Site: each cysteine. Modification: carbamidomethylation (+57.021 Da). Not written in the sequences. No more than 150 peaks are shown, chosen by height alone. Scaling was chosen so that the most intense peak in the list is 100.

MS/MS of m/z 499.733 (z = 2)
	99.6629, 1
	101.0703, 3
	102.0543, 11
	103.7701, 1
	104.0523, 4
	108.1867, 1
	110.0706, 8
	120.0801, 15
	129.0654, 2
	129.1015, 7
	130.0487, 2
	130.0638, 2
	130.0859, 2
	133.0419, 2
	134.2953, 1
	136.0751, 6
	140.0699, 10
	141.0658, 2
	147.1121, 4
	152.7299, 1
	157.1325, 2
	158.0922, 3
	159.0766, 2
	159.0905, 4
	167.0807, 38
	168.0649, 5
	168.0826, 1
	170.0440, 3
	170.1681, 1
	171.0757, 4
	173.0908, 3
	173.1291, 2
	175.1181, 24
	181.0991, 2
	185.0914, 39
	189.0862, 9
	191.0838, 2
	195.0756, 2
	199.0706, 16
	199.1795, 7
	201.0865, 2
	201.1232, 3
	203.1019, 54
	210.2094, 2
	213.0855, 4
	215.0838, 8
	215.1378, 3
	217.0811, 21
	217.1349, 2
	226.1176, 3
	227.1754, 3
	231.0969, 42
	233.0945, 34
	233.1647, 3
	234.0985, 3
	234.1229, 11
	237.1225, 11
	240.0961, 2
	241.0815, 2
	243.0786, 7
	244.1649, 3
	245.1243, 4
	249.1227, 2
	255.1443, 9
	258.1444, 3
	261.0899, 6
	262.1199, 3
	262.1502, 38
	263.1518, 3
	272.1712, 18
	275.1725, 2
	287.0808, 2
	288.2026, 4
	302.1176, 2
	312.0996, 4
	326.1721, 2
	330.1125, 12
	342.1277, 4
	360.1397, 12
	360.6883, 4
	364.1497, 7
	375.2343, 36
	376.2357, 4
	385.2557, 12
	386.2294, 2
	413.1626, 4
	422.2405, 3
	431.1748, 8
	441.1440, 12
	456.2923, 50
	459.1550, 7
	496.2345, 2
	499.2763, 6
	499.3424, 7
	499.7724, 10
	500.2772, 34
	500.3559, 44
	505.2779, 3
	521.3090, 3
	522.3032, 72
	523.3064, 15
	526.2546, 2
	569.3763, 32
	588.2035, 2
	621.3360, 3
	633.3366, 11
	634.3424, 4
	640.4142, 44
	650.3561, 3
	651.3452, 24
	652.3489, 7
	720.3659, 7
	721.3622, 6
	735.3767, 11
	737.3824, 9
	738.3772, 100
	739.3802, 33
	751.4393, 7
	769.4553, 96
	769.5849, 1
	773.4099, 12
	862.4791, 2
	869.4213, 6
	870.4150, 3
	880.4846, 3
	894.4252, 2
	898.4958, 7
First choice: EMSEFLSR
Estimated confidence: very high, 99%
Next best: nothing close
PTMs: none; Formula: C42H67N11O15S; Share of listed intensity explained: 36%; Cleavages seen: 7 of 7; Protein: Unconventional myosin-VI (MYO6, Q9UM54); Taxon: Homo sapiens
What each peak is: 102.0543 [a1], 104.0523 [immonium M], 120.0801 [immonium F], 158.0922 [y1-NH3], 175.1181 [y1], 233.0945 [a2], 234.0985 [a2 isotope], 243.0786 [b2-H2O], 245.1243 [y2-NH3], 261.0899 [b2], 262.1502 [y2], 263.1518 [y2 isotope], 326.1721 [y5 2+], 330.1125 [b3-H2O], 360.6883 [y6-H2O 2+], 364.1497 [internal SEF], 375.2343 [y3], 376.2357 [y3 isotope], 459.1550 [b4-H2O], 505.2779 [y4-NH3], 522.3032 [y4], 523.3064 [y4 isotope], 633.3366 [y5-H2O], 634.3424 [y5-H2O isotope], 651.3452 [y5], 652.3489 [y5 isotope], 720.3659 [y6-H2O], 738.3772 [y6], 739.3802 [y6 isotope], 869.4213 [y7]
Another precursor seems to contribute: TEEALALPR/2 at m/z 500.28, with 231.0969 [b2], 272.1712 [y2], 360.1397 [b3], 385.2557 [y3], 431.1748 [b4], 456.2923 [y4], 569.3763 [y5], 640.4142 [y6], 769.4553 [y7], 898.4958 [y8]

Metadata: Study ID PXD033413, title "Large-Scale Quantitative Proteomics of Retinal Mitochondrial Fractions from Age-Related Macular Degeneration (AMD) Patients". The analysed material came from Homo sapiens. The sample: material: retinal pigment epithelium, organelle-enriched fraction; clinical group: no AMD (Minnesota Grading System stage 1). The peptides result from digestion with trypsin. The data come from Orbitrap Fusion Lumos.